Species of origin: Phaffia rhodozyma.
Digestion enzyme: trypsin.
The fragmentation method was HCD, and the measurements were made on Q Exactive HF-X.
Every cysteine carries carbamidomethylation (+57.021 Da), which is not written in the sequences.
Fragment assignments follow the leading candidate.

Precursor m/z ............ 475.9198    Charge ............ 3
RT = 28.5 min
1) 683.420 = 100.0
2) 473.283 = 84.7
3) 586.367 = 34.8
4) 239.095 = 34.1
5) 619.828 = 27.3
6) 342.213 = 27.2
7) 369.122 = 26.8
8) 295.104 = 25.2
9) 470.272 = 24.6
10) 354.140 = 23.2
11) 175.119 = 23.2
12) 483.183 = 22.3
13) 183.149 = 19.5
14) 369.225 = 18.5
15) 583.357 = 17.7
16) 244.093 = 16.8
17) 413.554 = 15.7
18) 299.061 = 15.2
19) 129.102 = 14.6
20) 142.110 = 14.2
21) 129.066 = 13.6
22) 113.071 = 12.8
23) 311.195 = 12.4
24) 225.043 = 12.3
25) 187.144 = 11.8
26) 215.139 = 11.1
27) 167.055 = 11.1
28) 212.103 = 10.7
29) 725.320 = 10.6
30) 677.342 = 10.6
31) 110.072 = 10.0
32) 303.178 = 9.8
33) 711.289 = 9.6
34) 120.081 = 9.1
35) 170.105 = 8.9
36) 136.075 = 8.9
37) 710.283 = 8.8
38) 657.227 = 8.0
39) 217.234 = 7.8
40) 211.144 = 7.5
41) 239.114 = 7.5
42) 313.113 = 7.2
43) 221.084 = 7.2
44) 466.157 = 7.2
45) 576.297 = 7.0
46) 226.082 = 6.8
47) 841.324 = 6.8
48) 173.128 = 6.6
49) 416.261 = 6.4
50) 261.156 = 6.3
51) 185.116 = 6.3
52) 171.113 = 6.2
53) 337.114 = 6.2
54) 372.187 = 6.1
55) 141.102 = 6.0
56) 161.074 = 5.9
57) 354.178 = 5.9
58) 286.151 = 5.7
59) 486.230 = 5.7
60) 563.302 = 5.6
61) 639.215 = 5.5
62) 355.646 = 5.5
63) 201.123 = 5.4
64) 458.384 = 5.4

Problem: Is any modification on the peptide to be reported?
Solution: Yes, the peptide carries a diglycine remnant of ubiquitin on K5.

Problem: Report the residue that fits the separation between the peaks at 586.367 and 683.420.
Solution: The distance between the peaks is 97.053, which fits the residue mass of proline (P), 97.053.

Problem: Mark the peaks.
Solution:
m/z 175.119: y1
m/z 286.151: y2-NH3
m/z 303.178: y2
m/z 342.213: y6^2
m/z 354.140: b3-H2O
m/z 416.261: y3
m/z 473.283: y4
m/z 483.183: b4-H2O
m/z 486.230: internal NEK(gg)
m/z 586.367: y5
m/z 683.420: y6
m/z 725.320: b5-H2O

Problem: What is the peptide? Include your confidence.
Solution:
* EQNEK(gg)PLGLQR, probability 95%

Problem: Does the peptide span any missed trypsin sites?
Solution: Missed cleavages: none.

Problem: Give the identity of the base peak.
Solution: m/z 683.420, ion y6, the last 6 residues (PLGLQR), charge 1+.